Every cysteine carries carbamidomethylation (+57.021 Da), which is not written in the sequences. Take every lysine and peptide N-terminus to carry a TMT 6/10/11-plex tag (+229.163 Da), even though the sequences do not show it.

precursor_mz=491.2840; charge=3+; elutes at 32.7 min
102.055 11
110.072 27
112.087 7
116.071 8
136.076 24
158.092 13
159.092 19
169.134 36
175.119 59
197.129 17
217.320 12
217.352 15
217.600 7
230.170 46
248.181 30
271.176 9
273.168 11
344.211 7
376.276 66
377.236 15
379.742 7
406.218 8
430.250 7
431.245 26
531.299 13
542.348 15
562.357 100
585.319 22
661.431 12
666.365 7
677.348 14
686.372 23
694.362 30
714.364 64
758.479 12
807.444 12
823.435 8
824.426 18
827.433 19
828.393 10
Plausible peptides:
- NSPGEPVWK: secure
Modified residues: only the fixed ones
Formula: C62[13C]8H108N14[15N]2O18
Error: +4.4 ppm
Matched intensity: 55%
Bonds covered: 7 of 8
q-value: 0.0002
Taxon: Rattus norvegicus
Precursor neutral mass: 1470.830 Da
Assignments: 562.357: y2, 376.276: y1, 714.364: b5, 230.170: whole tag, 169.134: int PV-CO, 431.245: b2, 686.372: a5, 585.319: b4, 159.092: immonium W, 197.129: int PV, 661.431: y3, 758.479: y4, 273.168: y2-NH3(2+), 102.055: immonium E, 379.742: y4(2+), 344.211: b1

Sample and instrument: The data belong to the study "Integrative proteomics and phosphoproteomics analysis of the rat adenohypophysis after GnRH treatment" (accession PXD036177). The biological source of the sample is Rattus norvegicus. Sample details: material: adenohypophysis; multiplexed conditions: negative control and GnRH (gonadorelin) treated. Cleavage enzyme: trypsin. Instrument = Q Exactive HF; fragmentation = HCD.